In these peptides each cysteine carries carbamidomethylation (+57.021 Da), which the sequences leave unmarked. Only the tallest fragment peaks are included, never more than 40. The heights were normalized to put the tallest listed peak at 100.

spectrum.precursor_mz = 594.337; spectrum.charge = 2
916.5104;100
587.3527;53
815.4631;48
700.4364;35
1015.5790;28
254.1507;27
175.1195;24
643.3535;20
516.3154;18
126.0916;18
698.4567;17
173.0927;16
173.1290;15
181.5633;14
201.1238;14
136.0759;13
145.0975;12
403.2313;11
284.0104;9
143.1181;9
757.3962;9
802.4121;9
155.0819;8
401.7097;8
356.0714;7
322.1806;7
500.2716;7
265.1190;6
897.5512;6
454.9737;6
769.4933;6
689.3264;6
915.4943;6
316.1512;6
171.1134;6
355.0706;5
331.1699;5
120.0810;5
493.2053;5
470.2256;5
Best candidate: ATVTDIAIIDR (very strong, 99%)
Molecular formula: C51H90N14O18
Share of listed intensity explained: 67%
Cleavages seen: 8 of 10
Species: Saccharomyces cerevisiae
Peak labels: {"a2": 145.0975, "b2-H2O": 155.0819, "b2": 173.0927, "TV-CO internal": 173.1290, "y1": 175.1195, "TV internal": 201.1238, "b3-H2O": 254.1507, "VTD internal": 316.1512, "y3": 403.2313, "b5-H2O": 470.2256, "y4": 516.3154, "y5": 587.3527, "y6": 700.4364, "y7": 815.4631, "y8": 916.5104, "y9": 1015.5790}

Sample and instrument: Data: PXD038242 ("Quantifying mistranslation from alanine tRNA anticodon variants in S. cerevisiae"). The material is from Saccharomyces cerevisiae. Experimental condition: material: cells; medium: medium lacking leucine and uracil. Proteins were proteolysed with trypsin. Setup: Orbitrap Eclipse, HCD.